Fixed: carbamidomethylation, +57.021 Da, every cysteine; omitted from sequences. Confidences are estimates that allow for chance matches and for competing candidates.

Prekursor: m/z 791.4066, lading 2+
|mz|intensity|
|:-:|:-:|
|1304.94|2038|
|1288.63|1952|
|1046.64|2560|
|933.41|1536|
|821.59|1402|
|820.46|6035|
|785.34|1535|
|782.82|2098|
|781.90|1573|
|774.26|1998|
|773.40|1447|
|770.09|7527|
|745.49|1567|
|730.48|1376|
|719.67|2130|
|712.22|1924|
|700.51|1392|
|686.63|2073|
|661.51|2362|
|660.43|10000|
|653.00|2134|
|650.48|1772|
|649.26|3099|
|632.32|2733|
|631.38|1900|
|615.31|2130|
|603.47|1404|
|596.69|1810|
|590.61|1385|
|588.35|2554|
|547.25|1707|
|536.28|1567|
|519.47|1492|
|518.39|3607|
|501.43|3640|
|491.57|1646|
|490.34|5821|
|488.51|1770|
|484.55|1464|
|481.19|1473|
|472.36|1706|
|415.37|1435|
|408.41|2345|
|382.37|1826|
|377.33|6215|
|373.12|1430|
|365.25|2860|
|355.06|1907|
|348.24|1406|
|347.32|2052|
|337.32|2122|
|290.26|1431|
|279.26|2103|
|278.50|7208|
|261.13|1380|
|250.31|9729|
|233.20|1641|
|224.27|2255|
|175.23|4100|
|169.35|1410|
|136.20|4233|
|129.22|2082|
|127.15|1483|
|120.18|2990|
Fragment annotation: 136.20: imm. Y; 175.23: y1; 250.31: a2; 261.13: b2-NH3; 290.26: y2; 337.32: a3; 365.25: b3; 377.33: y3; 472.36: y4-H2O; 490.34: y4; 518.39: b4-H2O; 519.47: b4-H2O isotope; 536.28: b4; 603.47: y5; 631.38: b5-H2O; 632.32: b5-NH3; 649.26: b5; 653.00: y11++; 660.43: y6; 661.51: y6 isotope; 745.49: b6-NH3; 820.46: y7; 821.59: y7 isotope; 933.41: y8; 1046.64: y9
Putative IDs:
1. NYSK(+43.01)LLCGLLSDR [0.90]
Matched intensity: 50% | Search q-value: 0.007 | From protein: Macrophage migration inhibitory factor (Mif, P34884) | Protein positions: 75-87 | Protein's organism: Mus musculus | Stretches of unproven order: N1-Y2

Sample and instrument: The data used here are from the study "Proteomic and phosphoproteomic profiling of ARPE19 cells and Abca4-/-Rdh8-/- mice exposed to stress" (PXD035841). The study covers Homo sapiens and Mus musculus. Sample conditions: genotype: Abca4-/-Rdh8-/- double knockout; material: retina. The digest was prepared with trypsin. The fragmentation method was HCD, and the measurements were made on Orbitrap Fusion Lumos. Fragment m/z values are accurate only to about 0.5.